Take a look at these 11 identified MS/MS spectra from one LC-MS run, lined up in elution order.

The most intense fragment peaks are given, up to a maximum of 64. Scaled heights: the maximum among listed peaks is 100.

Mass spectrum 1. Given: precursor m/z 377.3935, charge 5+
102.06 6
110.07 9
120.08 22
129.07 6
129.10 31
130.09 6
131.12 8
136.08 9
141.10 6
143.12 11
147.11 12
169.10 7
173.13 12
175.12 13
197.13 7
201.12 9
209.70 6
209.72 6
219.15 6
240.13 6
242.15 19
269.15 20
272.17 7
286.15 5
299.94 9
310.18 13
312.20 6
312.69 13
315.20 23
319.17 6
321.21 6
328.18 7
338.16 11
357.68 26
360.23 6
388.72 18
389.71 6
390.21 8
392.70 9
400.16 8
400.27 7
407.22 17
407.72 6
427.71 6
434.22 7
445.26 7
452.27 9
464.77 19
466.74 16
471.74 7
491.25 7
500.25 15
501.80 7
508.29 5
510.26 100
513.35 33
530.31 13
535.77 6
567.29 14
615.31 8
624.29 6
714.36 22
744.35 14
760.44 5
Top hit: KRGPSEETGGAVFDHPAK (0.99)
Modifications: none
Matched intensity: 36%
Cleavages seen: 10 of 17
Protein's organism: Homo sapiens
What each peak is: 102.06 Imm-E, 110.07 Imm-H, 120.08 Imm-F, 129.10 y1-H2O, 130.09 y1-NH3, 147.11 y1, 201.12 y2-NH3, 315.20 y3, 319.17 b6-H2O(2+), 328.18 b6(2+), 357.68 y6(2+), 392.70 b7(2+), 400.16 internal FDH, 407.22 y7(2+), 434.22 b8-H2O(2+), 452.27 y4, 471.74 b9(2+), 491.25 b10-H2O(2+), 500.25 b10(2+), 535.77 b11(2+), 567.29 y5, 714.36 y6

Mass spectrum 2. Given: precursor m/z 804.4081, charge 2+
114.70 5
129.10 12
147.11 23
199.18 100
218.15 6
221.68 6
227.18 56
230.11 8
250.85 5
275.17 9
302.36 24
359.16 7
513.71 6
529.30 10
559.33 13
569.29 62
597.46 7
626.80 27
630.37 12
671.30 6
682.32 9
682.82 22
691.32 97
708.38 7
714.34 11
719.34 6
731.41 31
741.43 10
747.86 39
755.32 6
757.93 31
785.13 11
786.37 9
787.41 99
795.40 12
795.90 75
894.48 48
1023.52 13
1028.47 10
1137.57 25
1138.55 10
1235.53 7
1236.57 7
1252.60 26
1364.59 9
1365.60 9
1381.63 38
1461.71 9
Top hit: LIEDNEYTARQGAK (0.99)
Modifications: none
Matched intensity: 72%
Cleavages seen: 12 of 13
What each peak is: 129.10 y1-H2O, 147.11 y1, 199.18 a2, 218.15 y2, 227.18 b2, 275.17 y3, 559.33 y5, 569.29 y10(2+), 626.80 y11(2+), 630.37 y6, 682.32 y12-H2O(2+), 682.82 y12-NH3(2+), 691.32 y12(2+), 714.34 b6, 731.41 y7, 747.86 y13(2+), 795.40 p-H2O(2+), 795.90 p-NH3(2+), 894.48 y8, 1023.52 y9, 1137.57 y10, 1252.60 y11, 1364.59 y12-NH3, 1381.63 y12, 1461.71 b13

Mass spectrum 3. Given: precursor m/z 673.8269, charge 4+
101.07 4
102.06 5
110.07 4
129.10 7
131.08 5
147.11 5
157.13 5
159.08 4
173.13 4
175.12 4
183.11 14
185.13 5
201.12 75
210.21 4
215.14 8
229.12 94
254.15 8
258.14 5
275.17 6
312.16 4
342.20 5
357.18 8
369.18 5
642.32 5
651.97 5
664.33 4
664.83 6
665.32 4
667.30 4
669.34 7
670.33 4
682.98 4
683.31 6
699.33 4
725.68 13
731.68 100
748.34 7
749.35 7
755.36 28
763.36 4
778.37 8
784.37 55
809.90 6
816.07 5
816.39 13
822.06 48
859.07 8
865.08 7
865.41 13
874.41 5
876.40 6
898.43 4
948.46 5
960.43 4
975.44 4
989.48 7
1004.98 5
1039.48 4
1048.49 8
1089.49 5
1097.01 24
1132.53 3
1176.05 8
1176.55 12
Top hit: VEISAPSNFEHRVHTGFDQHEQK (0.99)
Modifications: none
Matched intensity: 74%
Cleavages seen: 14 of 22
Protein's organism: Homo sapiens
What each peak is: 101.07 Imm-Q, 102.06 Imm-E, 110.07 Imm-H, 129.10 y1-H2O, 131.08 internal SA-CO, 147.11 y1, 159.08 internal SA, 201.12 a2, 229.12 b2, 258.14 y2-NH3, 275.17 y2, 342.20 b3, 669.34 y5, 670.33 y16(3+), 699.33 y17(3+), 731.68 y18(3+), 755.36 y19(3+), 784.37 y6, 809.90 y13(2+), 822.06 y21(3+), 865.08 y22(3+), 865.41 y14-H2O(2+), 874.41 y14(2+), 1004.98 y16(2+), 1039.48 y17-H2O(2+), 1048.49 y17(2+), 1089.49 y9, 1097.01 y18(2+), 1132.53 y19(2+), 1176.05 y20(2+), 1176.55 y20(2+) 13C

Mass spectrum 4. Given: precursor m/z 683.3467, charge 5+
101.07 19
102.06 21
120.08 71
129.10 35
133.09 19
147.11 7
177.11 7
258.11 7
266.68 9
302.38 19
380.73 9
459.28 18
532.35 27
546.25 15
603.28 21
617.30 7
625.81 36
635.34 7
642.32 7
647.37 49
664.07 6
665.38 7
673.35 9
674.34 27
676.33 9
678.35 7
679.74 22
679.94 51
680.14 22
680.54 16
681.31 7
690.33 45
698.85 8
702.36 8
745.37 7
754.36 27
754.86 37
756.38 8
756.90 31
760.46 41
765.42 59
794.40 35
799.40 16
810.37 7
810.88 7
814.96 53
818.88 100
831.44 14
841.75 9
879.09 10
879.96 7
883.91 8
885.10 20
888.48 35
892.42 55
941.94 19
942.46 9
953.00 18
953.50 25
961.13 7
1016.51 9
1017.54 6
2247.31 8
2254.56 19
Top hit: KEELAQSQHAQEQEFVQKQQQELDGSLKK picked at isotope +1 (0.90)
Modifications: none
Matched intensity: 73%
Cleavages seen: 12 of 28
Protein's organism: Homo sapiens
What each peak is: 101.07 Imm-Q, 102.06 Imm-E, 120.08 Imm-F, 129.10 y1-H2O, 147.11 y1, 258.11 internal QE, 266.68 y5(2+), 380.73 y7(2+), 532.35 y5, 546.25 b14(3+), 617.30 b11-NH3(2+), 625.81 b11(2+), 647.37 y6, 678.35 y17(3+), 679.74 p-NH3(5+), 679.94 p-NH3(5+) 13C, 680.14 p-NH3(5+) 13C2, 690.33 b12(2+), 754.36 b13(2+), 754.86 b13(2+) 13C, 756.38 b19(3+), 756.90 y13-NH3(2+), 760.46 y7, 765.42 y13(2+), 810.37 b14-NH3(2+), 814.96 y14(2+), 818.88 b14(2+), 841.75 b21(3+), 879.96 y15-NH3(2+), 883.91 b15-NH3(2+), 888.48 y15(2+), 892.42 b15(2+), 941.94 b16(2+), 953.00 y16(2+), 953.50 y16(2+) 13C

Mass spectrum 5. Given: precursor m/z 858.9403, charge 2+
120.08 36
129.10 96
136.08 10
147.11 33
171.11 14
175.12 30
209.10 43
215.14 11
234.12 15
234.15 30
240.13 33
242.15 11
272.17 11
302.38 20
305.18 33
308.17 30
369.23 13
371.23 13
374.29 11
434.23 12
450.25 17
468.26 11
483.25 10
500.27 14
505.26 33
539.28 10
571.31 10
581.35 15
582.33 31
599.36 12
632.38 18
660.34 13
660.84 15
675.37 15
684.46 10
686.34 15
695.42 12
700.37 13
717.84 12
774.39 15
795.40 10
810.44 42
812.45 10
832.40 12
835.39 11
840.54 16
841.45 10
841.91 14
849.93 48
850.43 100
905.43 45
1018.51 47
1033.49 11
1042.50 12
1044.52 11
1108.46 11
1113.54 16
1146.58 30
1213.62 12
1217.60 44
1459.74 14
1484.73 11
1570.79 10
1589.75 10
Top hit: KELEAQLDDAVAEASK (0.90)
Modifications: none
Matched intensity: 52%
Cleavages seen: 13 of 15
Protein's organism: Homo sapiens
What each peak is: 129.10 y1-H2O, 147.11 y1, 171.11 internal AV, 234.15 y2, 240.13 b2-H2O, 242.15 internal QL, 305.18 y3, 371.23 b3, 434.23 y4, 500.27 b4, 505.26 y5, 571.31 b5, 675.37 y7, 812.45 b7, 849.93 p-H2O(2+), 850.43 p-NH3(2+), 905.43 y9, 1018.51 y10, 1042.50 b9, 1113.54 b10, 1146.58 y11, 1217.60 y12, 1459.74 y14

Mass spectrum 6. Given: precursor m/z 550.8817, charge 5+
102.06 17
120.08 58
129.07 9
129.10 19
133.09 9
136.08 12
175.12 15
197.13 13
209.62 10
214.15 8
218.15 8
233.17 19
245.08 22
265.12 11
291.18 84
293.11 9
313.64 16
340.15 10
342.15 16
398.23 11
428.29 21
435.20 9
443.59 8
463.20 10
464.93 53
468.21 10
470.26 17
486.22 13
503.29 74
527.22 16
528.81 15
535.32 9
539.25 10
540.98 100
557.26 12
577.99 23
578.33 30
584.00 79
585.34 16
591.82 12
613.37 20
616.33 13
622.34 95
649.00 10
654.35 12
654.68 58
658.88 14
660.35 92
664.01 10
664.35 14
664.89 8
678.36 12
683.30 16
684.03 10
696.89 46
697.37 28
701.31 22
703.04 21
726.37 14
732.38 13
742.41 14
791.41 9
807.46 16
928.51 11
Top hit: QLDEASGANDEIVQLRSEVDHLRR (0.99)
Modifications: none
Matched intensity: 50%
Cleavages seen: 13 of 23
Protein's organism: Homo sapiens
What each peak is: 102.06 Imm-E, 129.07 internal GA, 175.12 y1, 214.15 a2, 245.08 internal DE, 291.18 y4(2+), 340.15 b3-NH3, 398.23 y6(2+), 468.21 b4-H2O, 470.26 y11(3+), 486.22 b4, 503.29 y12(3+), 539.25 b5-H2O, 540.98 y13(3+), 557.26 b5, 584.00 y14(3+), 622.34 y15(3+), 660.35 y16(3+), 683.30 b7-H2O, 684.03 y17(3+), 701.31 b7, 703.04 y18(3+)

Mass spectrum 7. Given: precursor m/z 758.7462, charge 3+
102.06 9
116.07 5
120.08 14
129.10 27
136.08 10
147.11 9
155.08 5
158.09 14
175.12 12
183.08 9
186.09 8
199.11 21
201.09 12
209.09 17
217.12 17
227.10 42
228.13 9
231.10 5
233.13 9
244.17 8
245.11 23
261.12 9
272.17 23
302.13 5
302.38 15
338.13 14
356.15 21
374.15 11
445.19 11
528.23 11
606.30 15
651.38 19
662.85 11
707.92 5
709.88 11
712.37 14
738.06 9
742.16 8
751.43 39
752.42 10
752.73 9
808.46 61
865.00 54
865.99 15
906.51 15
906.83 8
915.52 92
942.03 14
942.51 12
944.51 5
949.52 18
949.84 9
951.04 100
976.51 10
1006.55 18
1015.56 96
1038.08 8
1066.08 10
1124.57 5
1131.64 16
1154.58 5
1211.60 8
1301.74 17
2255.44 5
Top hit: (+42.01)-TTEATLNSLGISEELKEKLR (0.99)
Modifications: acetylation on the N-terminus
Matched intensity: 68%
Cleavages seen: 11 of 19
Protein's organism: Homo sapiens
What each peak is: 102.06 Imm-E, 116.07 a1, 158.09 y1-NH3, 175.12 y1, 183.08 internal EA-H2O, 201.09 internal EA, 217.12 a2, 227.10 b2-H2O, 228.13 internal LN, 231.10 internal TE, 245.11 b2, 302.13 internal TEA, 356.15 b3-H2O, 374.15 b3, 445.19 b4, 528.23 b5-H2O, 651.38 y11(2+), 707.92 y12(2+), 751.43 y13(2+), 752.73 p-H2O(3+), 808.46 y14(2+), 865.00 y15(2+), 906.51 y16-H2O(2+), 915.52 y16(2+), 942.03 y17-H2O(2+), 951.04 y17(2+), 1006.55 y18-H2O(2+), 1015.56 y18(2+), 1066.08 y19(2+), 1131.64 y9, 1301.74 y11

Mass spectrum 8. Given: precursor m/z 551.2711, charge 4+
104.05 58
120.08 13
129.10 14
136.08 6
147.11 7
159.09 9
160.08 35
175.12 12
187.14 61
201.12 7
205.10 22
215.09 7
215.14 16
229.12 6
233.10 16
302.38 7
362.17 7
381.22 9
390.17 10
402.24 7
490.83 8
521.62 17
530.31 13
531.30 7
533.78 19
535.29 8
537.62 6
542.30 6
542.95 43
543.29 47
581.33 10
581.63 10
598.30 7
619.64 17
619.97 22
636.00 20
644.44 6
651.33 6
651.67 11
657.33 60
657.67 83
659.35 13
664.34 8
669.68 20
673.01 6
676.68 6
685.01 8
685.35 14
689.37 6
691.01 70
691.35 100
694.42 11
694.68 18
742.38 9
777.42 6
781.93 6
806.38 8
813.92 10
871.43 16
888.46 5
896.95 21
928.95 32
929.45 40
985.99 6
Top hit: MTLDDFRIKFEM(+15.99)EQNLR (0.99)
Modifications: oxidation on M12
Matched intensity: 63%
Cleavages seen: 10 of 16
Protein's organism: Homo sapiens
What each peak is: 104.05 Imm-M, 120.08 Imm-F, 175.12 y1, 205.10 a2, 215.09 b2-H2O, 233.10 b2, 402.24 y3, 530.31 y4, 542.95 y12(3+), 543.29 y12(3+) 13C, 619.64 y14(3+), 619.97 y14(3+) 13C, 657.33 y15(3+), 657.67 y15(3+) 13C, 659.35 y5, 691.01 y16(3+), 691.35 y16(3+) 13C, 742.38 y6-CH4SO, 781.93 y12-CH4SO(2+), 806.38 y6, 813.92 y12(2+), 871.43 y13(2+), 896.95 y14-CH4SO(2+), 928.95 y14(2+), 929.45 y14(2+) 13C

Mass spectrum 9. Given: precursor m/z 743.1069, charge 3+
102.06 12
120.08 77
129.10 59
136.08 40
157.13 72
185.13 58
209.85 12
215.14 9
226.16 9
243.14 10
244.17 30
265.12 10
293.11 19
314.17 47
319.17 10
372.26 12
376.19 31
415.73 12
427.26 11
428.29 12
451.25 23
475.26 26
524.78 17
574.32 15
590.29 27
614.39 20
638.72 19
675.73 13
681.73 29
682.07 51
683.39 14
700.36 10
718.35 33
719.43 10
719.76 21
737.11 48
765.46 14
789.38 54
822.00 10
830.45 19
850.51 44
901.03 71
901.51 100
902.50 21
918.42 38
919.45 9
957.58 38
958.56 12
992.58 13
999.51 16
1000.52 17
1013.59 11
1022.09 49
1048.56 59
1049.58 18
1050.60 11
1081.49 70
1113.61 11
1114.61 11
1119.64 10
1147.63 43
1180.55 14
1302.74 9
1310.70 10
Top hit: ALELTGLKVFGNEIKLEKPK (0.99)
Modifications: none
Matched intensity: 49%
Cleavages seen: 12 of 19
Protein's organism: Homo sapiens
What each peak is: 102.06 Imm-E, 120.08 Imm-F, 129.10 y1-H2O, 157.13 a2, 185.13 b2, 226.16 y2-H2O, 244.17 y2, 314.17 b3, 372.26 y3, 427.26 b4, 428.29 y7(2+), 614.39 y5, 638.72 y17(3+), 681.73 y18(3+), 682.07 y18(3+) 13C, 719.43 y19(3+), 719.76 y19(3+) 13C, 737.11 p-H2O(3+), 765.46 y13(2+), 822.00 y14(2+), 850.51 y15(2+), 901.03 y16(2+), 957.58 y17(2+), 992.58 b18(2+), 1013.59 y18-NH3(2+), 1022.09 y18(2+), 1302.74 y11

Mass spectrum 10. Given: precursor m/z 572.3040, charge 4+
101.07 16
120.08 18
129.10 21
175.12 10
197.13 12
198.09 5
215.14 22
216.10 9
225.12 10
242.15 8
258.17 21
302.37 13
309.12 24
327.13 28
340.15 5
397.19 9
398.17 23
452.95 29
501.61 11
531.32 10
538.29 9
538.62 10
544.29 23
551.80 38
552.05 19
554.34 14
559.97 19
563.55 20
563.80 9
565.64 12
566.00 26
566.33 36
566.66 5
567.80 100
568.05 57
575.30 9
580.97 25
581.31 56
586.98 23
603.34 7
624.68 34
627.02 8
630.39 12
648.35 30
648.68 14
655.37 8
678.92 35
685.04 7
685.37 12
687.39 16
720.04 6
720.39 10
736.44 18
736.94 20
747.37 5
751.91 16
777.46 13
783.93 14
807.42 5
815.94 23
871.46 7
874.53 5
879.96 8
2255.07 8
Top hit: QSQALQQELAM(+15.99)LREELRAR (0.99)
Modifications: oxidation on M11
Matched intensity: 43%
Cleavages seen: 10 of 18
Protein's organism: Homo sapiens
What each peak is: 101.07 a1, 175.12 y1, 198.09 b2-H2O, 216.10 b2, 242.15 internal LQ, 258.17 y4(2+), 327.13 b3-NH3, 397.19 b4-H2O, 398.17 b4-NH3, 501.61 y12(3+), 544.29 y13(3+), 567.80 p-H2O(4+), 568.05 p-NH3(4+), 586.98 y14(3+), 624.68 y15(3+), 648.35 y16(3+), 687.39 y11(2+), 720.04 y18(3+), 751.91 y12(2+), 783.93 y13-CH4SO(2+), 807.42 y13-NH3(2+), 815.94 y13(2+), 871.46 y14-NH3(2+), 879.96 y14(2+)

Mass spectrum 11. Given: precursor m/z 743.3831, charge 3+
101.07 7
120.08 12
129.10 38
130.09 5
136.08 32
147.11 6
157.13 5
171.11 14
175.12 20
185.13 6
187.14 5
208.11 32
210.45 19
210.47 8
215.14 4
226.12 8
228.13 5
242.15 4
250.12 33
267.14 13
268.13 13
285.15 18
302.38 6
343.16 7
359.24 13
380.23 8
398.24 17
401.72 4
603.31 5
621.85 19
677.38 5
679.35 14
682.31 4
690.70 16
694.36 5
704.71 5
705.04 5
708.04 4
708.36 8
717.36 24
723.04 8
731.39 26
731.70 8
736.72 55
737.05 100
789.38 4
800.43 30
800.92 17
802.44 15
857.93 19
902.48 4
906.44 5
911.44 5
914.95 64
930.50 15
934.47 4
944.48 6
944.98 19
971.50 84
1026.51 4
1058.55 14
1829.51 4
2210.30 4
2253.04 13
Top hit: (+43.01)-NKLNDLEDALQQAKEDLAR picked at isotope +1 (0.90)
Modifications: carbamylation on the N-terminus
Matched intensity: 47%
Cleavages seen: 13 of 18
Protein's organism: Homo sapiens
What each peak is: 101.07 Imm-Q, 157.13 internal AL-CO, 175.12 y1, 185.13 internal AL, 228.13 internal LN, 242.15 internal LQ, 343.16 internal LND, 359.24 y3, 401.72 y7(2+), 603.31 y5, 621.85 y11(2+), 679.35 y12(2+), 690.70 y18(3+), 737.05 p-H2O(3+), 800.43 y14(2+), 802.44 y7, 857.93 y15(2+), 906.44 y16-NH3(2+), 914.95 y16(2+), 930.50 y8, 971.50 y17(2+), 1058.55 y9

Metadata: The biological material was derived from Homo sapiens. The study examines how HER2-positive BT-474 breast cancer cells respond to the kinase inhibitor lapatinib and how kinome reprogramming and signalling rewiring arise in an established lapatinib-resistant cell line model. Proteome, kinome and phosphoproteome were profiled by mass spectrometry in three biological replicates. Recorded for this sample: material: cultured breast cancer cells. Digestion of the proteins employed trypsin. MS2 fragmentation method: HCD.